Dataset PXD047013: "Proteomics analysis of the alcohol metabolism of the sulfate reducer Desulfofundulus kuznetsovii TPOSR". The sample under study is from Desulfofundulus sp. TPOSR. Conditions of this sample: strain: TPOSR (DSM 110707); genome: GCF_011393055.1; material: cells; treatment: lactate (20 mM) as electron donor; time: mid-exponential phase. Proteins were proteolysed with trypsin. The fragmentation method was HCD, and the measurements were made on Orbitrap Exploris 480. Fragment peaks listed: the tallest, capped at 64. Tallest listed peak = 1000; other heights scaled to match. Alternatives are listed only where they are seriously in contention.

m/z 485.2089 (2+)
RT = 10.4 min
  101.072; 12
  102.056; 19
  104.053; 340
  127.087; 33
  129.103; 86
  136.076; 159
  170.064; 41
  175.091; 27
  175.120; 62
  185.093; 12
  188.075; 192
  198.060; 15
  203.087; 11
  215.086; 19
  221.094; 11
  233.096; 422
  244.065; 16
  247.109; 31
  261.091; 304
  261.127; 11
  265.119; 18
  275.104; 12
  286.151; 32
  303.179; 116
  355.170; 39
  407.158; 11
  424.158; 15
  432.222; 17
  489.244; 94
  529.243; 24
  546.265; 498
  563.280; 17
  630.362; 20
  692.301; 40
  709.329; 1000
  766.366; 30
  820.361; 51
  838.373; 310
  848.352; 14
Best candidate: MEYGGEQR
Conf.: 99%
Modifications: none
Mass error: +1.1 ppm
Explained intensity: 86%
Protein match: Riboflavin biosynthesis protein (SAMN02745219_00311, A0A1M6B508)
Ions assigned: 175.120 [y1 +R], 303.179 [y2 +Q], 432.222 [y3 +E], 489.244 [y4 +G], 546.265 [y5 +G], 709.329 [y6 +Y], 355.170 [y6²⁺], 838.373 [y7 +E], 261.091 [b2 +ME], 424.158 [b3 +Y], 286.151 [y2-NH3], 529.243 [y5-NH3], 692.301 [y6-NH3], 820.361 [y7-H2O], 233.096 [a2], 221.094 [YG internal], 407.158 [EYGG internal], 101.072 [imm(Q)], 102.056 [imm(E)], 104.053 [imm(M)], 136.076 [imm(Y)]